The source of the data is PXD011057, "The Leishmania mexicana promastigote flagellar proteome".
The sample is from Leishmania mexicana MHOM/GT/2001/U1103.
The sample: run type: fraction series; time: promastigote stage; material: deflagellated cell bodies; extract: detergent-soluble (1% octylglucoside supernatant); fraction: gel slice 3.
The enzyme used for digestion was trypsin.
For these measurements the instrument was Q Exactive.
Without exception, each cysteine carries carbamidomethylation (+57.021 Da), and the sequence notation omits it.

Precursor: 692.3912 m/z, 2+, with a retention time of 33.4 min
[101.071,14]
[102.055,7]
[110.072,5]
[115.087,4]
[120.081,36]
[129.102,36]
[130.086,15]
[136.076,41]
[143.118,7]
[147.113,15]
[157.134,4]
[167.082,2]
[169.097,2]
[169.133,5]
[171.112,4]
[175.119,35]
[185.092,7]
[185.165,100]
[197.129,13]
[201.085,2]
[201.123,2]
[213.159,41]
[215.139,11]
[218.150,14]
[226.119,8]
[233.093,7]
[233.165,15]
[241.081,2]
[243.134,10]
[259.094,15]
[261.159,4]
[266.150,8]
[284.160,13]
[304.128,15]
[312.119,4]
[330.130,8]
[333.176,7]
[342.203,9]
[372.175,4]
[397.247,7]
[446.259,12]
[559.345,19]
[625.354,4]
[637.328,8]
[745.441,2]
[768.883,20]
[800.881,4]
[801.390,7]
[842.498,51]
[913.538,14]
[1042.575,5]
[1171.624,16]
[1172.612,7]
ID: VIEEAPSVLLDAK (confidence 0.99)
Modified residues: none
Chemical formula: C62H106N14O21
Theoretical neutral mass: 1382.7657 Da
Error: +1.6 ppm
Bond coverage: 10 of 12
From protein: propionyl-CoA carboxylase (LMXM_01_0050, E9AJ91)
Position in protein: 242-254
Organism: Leishmania mexicana
Residues whose order the peaks leave open: V1-I2, S7-V8
Interpreted peaks: E immonium at 102.055, y1-H2O at 129.102, y1-NH3 at 130.086, y1 at 147.113, int(PS-H2O) at 167.082, int(AP) at 169.097, int(PS) at 185.092, a2 at 185.165, int(EA) at 201.085, y2-NH3 at 201.123, b2 at 213.159, int(IE-CO) at 215.139, y2 at 218.150, int(EE-H2O) at 241.081, int(IE) at 243.134, int(EE) at 259.094, int(PSV-H2O) at 266.150, int(PSV) at 284.160, int(EEA-H2O) at 312.119, int(EEA) at 330.130, y3 at 333.176, b3 at 342.203, int(IEE) at 372.175, int(PSVL) at 397.247, y4 at 446.259, y5 at 559.345, int(PSVLLD) at 625.354, y7 at 745.441, y8 at 842.498, y9 at 913.538, y10 at 1042.575, y11 at 1171.624